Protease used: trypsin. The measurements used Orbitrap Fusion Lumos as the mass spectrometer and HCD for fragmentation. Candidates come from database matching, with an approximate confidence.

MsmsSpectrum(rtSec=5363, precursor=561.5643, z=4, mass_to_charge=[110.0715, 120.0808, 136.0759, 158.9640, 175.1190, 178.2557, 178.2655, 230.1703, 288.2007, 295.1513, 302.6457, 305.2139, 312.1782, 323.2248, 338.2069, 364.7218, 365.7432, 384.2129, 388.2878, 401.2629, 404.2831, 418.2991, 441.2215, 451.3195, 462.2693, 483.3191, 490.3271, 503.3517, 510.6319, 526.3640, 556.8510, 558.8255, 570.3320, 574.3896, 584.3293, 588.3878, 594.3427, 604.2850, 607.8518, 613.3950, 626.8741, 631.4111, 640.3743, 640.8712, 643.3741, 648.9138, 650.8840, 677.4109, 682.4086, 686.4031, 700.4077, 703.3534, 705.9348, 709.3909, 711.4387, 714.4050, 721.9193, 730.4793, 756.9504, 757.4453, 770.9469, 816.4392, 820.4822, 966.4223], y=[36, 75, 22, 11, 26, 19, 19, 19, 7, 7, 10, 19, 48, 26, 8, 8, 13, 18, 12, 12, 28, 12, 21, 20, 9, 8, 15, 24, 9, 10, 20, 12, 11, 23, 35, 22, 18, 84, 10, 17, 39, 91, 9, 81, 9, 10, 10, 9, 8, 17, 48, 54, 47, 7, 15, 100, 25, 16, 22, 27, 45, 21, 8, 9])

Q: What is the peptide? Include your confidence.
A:
1) [+304.2071]-FTVDRPFLFLVYEHR	99%

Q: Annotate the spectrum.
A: y1 (175.12); y2 (312.18); y3 (441.22); y4 (604.29); y4++ (302.65); y5 (703.35); y6 (816.44); b5++ (462.27); b7++ (584.33); b8++ (640.87); b9++ (714.41); b10++ (770.95); b11++ (820.48); y2-NH3 (295.15); imm. H (110.07); imm. F (120.08); imm. Y (136.08); tag ion (305.21)

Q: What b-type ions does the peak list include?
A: b5, b7, b8, b9, b10 and b11.